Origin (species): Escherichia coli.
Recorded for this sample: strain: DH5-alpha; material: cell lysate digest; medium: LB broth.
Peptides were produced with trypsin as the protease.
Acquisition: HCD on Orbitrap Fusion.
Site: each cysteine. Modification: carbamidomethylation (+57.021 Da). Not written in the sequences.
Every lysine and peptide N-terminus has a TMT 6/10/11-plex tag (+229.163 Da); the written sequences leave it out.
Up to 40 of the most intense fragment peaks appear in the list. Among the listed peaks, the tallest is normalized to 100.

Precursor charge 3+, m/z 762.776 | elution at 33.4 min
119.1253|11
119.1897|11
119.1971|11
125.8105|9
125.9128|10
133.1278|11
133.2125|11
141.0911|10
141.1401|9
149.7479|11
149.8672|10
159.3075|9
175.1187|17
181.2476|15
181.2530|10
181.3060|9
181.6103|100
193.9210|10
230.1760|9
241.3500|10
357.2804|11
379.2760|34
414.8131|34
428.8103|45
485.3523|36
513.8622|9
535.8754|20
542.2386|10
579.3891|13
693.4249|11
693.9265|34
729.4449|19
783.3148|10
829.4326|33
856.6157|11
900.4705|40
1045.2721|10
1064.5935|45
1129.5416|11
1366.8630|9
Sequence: KIGVLTSGGDAPGMNAAIR - good, 90%
Cleavages seen: 8 of 18; Order not fixed by the main ion series: K1-G3, G8-D10, P12-I18
Peaks accounted for: 175.1187 = y1; 829.4326 = y8; 900.4705 = y9; 1129.5416 = y12; 379.2760 = b3++; 856.6157 = b4; 428.8103 = b4++; 485.3523 = b5++; 535.8754 = b6++; 579.3891 = b7++; 693.9265 = b10++; 729.4449 = b11++